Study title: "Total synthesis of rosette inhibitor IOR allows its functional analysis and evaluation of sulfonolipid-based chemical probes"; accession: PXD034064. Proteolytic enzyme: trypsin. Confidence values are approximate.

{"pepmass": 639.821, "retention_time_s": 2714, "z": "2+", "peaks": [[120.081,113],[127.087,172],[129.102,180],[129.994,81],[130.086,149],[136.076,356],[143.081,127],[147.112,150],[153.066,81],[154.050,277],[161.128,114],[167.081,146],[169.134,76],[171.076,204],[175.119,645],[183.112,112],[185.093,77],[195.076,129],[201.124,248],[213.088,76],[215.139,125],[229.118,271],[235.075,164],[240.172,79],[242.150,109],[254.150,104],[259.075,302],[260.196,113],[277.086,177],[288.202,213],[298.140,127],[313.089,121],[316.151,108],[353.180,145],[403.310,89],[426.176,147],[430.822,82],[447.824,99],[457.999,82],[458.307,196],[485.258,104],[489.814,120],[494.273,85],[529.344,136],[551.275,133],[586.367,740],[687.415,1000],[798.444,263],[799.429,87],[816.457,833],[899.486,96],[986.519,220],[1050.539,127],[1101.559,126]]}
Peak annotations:
ion	m/z
y1	175.12
a2	201.12
b2	229.12
int. SM[+15.9949]	235.08
int. AGI	242.15
int. M[+15.9949]E-H2O	259.08
int. M[+15.9949]E	277.09
y2	288.20
b3-H2O	298.14
b3	316.15
y4	458.31
y5	529.34
y6	586.37
y7	687.42
y8-H2O	798.44
y8-NH3	799.43
y8	816.46
y11-CH4SO	1101.56
Candidates: {"LDSM[+15.9949]ETGAGIIR": 0.99}
Elemental formula: C52H91N15O20S
Share of listed intensity explained: 55%
Cleavages seen: 9 of 11
Source protein: Tripeptidyl-peptidase 2 (PTSG_10288, F2UQV8)
Protein's organism: Salpingoeca rosetta
Precursor neutral mass: 1277.627 Da